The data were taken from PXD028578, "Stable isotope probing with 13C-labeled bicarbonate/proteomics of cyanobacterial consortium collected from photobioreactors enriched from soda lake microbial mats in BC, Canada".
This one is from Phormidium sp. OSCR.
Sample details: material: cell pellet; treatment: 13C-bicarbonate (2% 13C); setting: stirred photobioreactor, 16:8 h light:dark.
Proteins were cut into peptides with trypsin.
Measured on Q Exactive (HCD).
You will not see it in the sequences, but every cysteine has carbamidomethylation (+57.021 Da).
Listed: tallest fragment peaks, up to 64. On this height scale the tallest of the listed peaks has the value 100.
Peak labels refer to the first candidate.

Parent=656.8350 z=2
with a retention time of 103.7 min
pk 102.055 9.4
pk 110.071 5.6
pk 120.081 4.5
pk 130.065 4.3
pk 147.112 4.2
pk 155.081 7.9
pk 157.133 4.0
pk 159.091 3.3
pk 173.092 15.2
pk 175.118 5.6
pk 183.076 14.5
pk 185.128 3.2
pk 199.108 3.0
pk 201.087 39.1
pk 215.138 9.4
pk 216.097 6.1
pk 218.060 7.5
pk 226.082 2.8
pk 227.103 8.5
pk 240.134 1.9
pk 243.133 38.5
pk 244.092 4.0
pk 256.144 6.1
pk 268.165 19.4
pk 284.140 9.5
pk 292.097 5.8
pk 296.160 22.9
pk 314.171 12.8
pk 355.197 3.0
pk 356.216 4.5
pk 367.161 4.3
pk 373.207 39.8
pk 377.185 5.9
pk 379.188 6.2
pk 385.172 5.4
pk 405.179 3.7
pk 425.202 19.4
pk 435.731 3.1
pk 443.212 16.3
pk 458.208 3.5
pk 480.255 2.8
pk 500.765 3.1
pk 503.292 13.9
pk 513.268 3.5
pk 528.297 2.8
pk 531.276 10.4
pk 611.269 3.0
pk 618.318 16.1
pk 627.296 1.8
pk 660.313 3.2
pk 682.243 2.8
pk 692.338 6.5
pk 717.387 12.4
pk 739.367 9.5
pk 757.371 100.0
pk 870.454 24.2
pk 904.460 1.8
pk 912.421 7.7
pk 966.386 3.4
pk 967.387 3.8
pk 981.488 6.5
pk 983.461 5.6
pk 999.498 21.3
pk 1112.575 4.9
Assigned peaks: y7 757.371, y3 373.207, b2 201.087, int. IE 243.133, y8 870.454, b3-H2O 296.160, y9 999.498, b4-H2O 425.202, b4 443.212, a2 173.092, b2-H2O 183.076, b3 314.171, y5 531.276, y7-H2O 739.367, a1 102.055, int. IE-CO 215.138, int. PE 227.103, y9-H2O 981.488, y7 2+ 379.188, int. PEGT 385.172, y10 1112.575, int. IEL 356.216, y1 147.112, int. AI-CO 157.133, y5-H2O 513.268, y6 660.313, int. AI 185.128, y8 2+ 435.731, int. TP 199.108, y3-H2O 355.197, int. PEGTPE 611.269
Hits:
  EAIELPEGTPEK: 99%
Modified residues: none | Theoretical neutral mass: 1311.6558 Da | Matched intensity: 70% | Backbone bonds with an ion: 8 of 11 | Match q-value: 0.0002 | Stretches of unproven order: E1-A2, G8-T9, P10-E11